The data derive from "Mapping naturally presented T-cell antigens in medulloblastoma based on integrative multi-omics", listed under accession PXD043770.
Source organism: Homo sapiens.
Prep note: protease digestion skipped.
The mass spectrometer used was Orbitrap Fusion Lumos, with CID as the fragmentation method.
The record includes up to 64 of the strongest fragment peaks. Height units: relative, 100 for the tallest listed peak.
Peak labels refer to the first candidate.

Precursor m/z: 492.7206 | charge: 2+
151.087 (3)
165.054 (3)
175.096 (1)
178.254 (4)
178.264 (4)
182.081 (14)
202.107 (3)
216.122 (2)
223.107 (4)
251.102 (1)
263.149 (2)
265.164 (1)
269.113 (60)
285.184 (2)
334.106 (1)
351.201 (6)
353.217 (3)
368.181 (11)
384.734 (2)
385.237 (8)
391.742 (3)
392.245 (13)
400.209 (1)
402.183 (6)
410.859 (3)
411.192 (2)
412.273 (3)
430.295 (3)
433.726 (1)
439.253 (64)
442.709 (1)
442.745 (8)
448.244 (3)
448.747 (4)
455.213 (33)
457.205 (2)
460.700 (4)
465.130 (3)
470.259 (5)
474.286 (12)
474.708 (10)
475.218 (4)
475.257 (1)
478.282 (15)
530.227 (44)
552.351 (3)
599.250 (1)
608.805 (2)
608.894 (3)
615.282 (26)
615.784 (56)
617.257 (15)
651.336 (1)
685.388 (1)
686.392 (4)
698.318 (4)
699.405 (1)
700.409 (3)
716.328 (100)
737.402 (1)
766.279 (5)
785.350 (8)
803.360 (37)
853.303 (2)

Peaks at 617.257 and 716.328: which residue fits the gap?
Gap 99.071: valine (V), residue mass 99.068.

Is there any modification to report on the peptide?
Yes. To be listed: oxidation on M2.

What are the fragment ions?
y1 182.081, y2 269.113, y3 368.181, y4 455.213, y6 651.336, b3 334.106, b5 530.227, b6 617.257, b7 716.328, b8 803.360, y2-H2O 251.102, b6-H2O 599.250, b7-H2O 698.318, b8-H2O 785.350, int(PVSVS) 470.259

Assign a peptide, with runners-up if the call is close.
AM(+15.99)DPVSVSY (very high, 99%)

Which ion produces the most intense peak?
For m/z 716.328, the assignment is b7: the first 7 residues (AMDPVSV), charge 1+.

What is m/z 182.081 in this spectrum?
m/z 182.081 is due to y1, that is, the last residue (Y), charge 1+.

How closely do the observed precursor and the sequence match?
With a calculated m/z of 492.7208, the error comes to -0.4 ppm.

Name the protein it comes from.
Krueppel-like factor 3 (KLF3, P57682), residues 13 to 21.